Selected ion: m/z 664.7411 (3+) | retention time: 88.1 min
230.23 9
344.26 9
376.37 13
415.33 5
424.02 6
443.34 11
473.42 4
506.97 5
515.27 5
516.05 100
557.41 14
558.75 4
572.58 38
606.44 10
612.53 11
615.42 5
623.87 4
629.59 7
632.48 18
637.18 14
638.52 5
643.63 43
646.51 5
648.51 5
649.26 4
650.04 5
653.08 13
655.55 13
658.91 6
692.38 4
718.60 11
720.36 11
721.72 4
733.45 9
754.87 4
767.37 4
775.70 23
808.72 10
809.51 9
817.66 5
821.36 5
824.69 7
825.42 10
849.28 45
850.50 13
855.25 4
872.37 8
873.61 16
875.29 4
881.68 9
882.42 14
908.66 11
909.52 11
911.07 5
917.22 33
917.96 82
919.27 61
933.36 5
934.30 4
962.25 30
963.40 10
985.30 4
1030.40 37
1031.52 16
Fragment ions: 344.26: b1, 376.37: y1, 415.33: a2, 424.02: y3²⁺, 443.34: b2, 516.05: y5²⁺, 557.41: b3, 572.58: y6²⁺, 637.18: y7²⁺, 658.91: precursor-H2O³⁺, 692.38: a4, 718.60: y8²⁺, 720.36: b4, 733.45: y2, 775.70: y9²⁺, 825.42: y10²⁺, 849.28: b5, 962.25: b6, 963.40: b6 iso1, 1030.40: y5, 1031.52: y5 iso1
Proposed peptide: [TMT6plex]-NVNYEIPSLK[TMT6plex]K[TMT6plex] (firm, 99%)
Theoretical neutral mass: 1991.2024 Da
Precursor error: -0.5 ppm
Explained intensity: 45%
Neutral mass: 1991.201 Da
Order not fixed by the main ion series: P7-S8

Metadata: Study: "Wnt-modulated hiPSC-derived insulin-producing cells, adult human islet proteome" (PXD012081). The sample was prepared from Homo sapiens. Sample conditions: run type: fraction series; material: hiPSC-derived pancreatic endocrine cells and adult pancreatic islets (mixed in TMT pool); extract: basic pH reversed-phase peptide fraction. Cleavage enzyme: trypsin. Peptides were fragmented with CID and the spectra were recorded on Orbitrap Fusion. Fragments were measured at unit resolution, so match them within 0.5 m/z.